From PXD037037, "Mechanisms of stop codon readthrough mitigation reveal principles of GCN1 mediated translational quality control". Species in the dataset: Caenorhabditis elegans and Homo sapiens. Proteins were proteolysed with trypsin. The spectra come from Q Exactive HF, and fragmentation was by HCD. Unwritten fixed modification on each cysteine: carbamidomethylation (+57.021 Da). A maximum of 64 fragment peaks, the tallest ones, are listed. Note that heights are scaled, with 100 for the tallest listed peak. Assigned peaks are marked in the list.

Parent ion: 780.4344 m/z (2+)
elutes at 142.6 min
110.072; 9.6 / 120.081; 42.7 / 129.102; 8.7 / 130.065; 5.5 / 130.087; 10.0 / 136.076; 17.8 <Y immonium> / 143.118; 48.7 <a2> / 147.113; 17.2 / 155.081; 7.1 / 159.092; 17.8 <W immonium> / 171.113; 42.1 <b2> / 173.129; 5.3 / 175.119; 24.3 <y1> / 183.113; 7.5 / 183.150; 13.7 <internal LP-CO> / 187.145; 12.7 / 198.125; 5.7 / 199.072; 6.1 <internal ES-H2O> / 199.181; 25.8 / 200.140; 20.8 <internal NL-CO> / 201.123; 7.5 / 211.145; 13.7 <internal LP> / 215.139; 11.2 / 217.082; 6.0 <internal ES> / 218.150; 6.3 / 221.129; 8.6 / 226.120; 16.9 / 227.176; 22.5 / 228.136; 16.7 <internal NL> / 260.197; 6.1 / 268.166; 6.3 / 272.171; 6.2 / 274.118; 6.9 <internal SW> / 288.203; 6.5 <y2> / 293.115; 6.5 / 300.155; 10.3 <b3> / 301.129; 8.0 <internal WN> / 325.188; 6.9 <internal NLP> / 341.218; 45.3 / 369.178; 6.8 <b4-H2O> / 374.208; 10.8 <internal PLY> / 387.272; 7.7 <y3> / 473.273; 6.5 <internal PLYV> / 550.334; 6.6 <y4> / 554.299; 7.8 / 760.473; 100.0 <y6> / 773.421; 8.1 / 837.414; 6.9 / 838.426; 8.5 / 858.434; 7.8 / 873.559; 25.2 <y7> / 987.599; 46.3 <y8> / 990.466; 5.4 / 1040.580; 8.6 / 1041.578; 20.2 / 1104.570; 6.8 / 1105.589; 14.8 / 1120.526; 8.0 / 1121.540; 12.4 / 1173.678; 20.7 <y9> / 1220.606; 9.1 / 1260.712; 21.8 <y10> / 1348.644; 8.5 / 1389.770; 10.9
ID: AVESWNLPLYVIR - 0.99
Calculated monoisotopic mass: 1558.8508 Da | Precursor mass error: +2.2 ppm | Cleavages seen: 10 of 12 | Protein match: Transmembrane matrix receptor MUP-4 (mup-4, Q21281) | Position in protein: 1495-1507 | Organism: Caenorhabditis elegans | Residues the ladder does not order: A1-V2, P8-L9